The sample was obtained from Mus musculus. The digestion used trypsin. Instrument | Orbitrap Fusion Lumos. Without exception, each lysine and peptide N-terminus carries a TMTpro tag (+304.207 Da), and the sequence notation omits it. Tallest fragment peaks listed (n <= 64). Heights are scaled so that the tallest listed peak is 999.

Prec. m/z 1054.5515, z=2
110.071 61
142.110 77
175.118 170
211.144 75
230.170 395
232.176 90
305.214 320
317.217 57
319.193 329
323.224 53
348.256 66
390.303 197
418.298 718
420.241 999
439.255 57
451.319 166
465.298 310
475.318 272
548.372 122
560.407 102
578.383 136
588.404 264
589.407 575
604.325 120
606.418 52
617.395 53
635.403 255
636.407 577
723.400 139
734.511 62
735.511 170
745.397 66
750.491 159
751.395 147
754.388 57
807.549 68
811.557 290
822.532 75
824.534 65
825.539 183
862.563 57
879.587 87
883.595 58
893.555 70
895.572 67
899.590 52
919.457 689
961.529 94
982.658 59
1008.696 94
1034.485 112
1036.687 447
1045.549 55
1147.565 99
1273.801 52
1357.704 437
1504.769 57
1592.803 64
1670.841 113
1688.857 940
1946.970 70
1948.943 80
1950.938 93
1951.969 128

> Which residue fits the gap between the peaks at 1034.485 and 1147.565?
The gap amounts to 113.080; the matching residue is leucine or isoleucine (L/I) at residue mass 113.084.

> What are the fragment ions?
y1 175.118 | y6 745.397 | y8 919.457 | y9 1034.485 | y10 1147.565 | y12 1357.704 | y13 1504.769 | y15 1688.857 | b1 420.241 | b3 604.325 | b4 751.395 | b6 961.529 | y15-H2O 1670.841 | a4 723.400 | precursor-H2O 2+ 1045.549 | int(PLID) 439.255 | intact tag 305.214

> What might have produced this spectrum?
DPSFPLIDSSSQNQIR
Assignment confidence: secure, 99%
Could also be: -